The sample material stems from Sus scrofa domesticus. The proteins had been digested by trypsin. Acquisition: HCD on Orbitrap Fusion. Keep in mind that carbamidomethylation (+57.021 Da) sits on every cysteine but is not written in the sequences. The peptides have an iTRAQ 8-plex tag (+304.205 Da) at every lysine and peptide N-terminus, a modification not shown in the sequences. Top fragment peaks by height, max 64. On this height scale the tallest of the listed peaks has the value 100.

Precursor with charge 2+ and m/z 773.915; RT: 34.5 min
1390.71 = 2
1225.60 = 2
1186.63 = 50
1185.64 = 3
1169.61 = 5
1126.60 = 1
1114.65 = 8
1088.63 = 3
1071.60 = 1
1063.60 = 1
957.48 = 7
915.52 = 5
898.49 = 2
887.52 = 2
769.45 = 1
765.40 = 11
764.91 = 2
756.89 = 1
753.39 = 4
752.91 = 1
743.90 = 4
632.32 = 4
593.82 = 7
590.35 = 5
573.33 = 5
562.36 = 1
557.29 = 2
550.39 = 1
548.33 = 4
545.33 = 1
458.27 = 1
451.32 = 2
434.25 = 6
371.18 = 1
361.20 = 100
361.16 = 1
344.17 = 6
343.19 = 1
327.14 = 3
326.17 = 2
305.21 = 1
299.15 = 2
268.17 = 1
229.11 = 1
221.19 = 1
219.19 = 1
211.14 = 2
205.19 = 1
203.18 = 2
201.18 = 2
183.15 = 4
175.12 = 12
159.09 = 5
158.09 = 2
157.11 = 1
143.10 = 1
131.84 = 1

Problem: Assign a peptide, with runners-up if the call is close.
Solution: ERPVEVGDWR [very strong, 99%]

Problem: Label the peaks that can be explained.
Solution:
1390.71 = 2 ?
1225.60 = 2 ?
1186.63 = 50 b8
1185.64 = 3 ?
1169.61 = 5 b8-NH3
1126.60 = 1 ?
1114.65 = 8 ?
1088.63 = 3 ?
1071.60 = 1 b7
1063.60 = 1 ?
957.48 = 7 y8
915.52 = 5 b5
898.49 = 2 b5-NH3
887.52 = 2 a5
769.45 = 1 b4-NH3
765.40 = 11 parent-NH3(2+)
764.91 = 2 parent-H2O(2+)
756.89 = 1 ?
753.39 = 4 ?
752.91 = 1 ?
743.90 = 4 ?
632.32 = 4 y5
593.82 = 7 b8(2+)
590.35 = 5 b2
573.33 = 5 b2-NH3
562.36 = 1 a2
557.29 = 2 y9(2+)
550.39 = 1 ?
548.33 = 4 ?
545.33 = 1 ?
458.27 = 1 b5(2+)
451.32 = 2 ?
434.25 = 6 b1
371.18 = 1 ?
361.20 = 100 y2
361.16 = 1 ?
344.17 = 6 y2-NH3
343.19 = 1 y2-H2O
327.14 = 3 ?
326.17 = 2 ?
305.21 = 1 ?
299.15 = 2 ?
268.17 = 1 ?
229.11 = 1 ?
221.19 = 1 ?
219.19 = 1 ?
211.14 = 2 ?
205.19 = 1 ?
203.18 = 2 ?
201.18 = 2 ?
183.15 = 4 ?
175.12 = 12 y1
159.09 = 5 imm(W)
158.09 = 2 y1-NH3
157.11 = 1 y1-H2O
143.10 = 1 ?
131.84 = 1 ?

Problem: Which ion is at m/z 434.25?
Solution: Peak m/z 434.25 -> b1: the first residue (E), charge 1+.

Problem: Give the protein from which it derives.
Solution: Troponin I, cardiac muscle (TNNI1, A0A8D0PVN4), residues 273 to 282 (not unique: other genes encoding it, 1).

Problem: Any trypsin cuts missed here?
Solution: None were missed.